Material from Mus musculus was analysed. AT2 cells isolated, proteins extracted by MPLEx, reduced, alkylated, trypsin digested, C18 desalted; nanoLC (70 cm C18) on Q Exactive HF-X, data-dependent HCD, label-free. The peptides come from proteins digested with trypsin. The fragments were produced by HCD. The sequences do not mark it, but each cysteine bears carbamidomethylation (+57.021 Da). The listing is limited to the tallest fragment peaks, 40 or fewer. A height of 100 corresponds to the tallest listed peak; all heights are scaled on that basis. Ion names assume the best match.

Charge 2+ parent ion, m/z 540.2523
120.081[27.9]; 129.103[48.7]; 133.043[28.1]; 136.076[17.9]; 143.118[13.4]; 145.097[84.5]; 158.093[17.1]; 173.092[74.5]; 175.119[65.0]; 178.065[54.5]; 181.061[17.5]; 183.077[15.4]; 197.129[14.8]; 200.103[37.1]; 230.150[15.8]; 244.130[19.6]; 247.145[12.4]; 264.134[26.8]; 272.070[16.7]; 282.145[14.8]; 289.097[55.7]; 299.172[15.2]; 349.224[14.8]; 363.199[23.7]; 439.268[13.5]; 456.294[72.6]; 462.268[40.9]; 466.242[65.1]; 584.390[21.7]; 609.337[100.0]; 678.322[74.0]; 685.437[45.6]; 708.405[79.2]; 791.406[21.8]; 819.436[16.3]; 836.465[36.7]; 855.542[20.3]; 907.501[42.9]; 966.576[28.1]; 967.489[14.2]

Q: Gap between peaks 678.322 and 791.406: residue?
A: The step is 113.084; leucine or isoleucine (L/I) has residue mass 113.084 and matches it.

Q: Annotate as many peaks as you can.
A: 175.119 = y1+ +R; 466.242 = y4+ +GSF; 678.322 = y6+ +PD; 791.406 = y7+ +L; 289.097 = b2+ +CQ; 158.093 = y1-NH3+; 272.070 = b2-NH3+; 133.043 = a1+; 120.081 = imm. F

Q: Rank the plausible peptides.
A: CQLPDGSFR (99%)
Likely co-fragmented peptide: TAAQVFVSTR (2+), giving 173.092 = b2+; 244.130 = b3+; 363.199 = y3+; 462.268 = y4+; 609.337 = y5+; 708.405 = y6+; 836.465 = y7+; 907.501 = y8+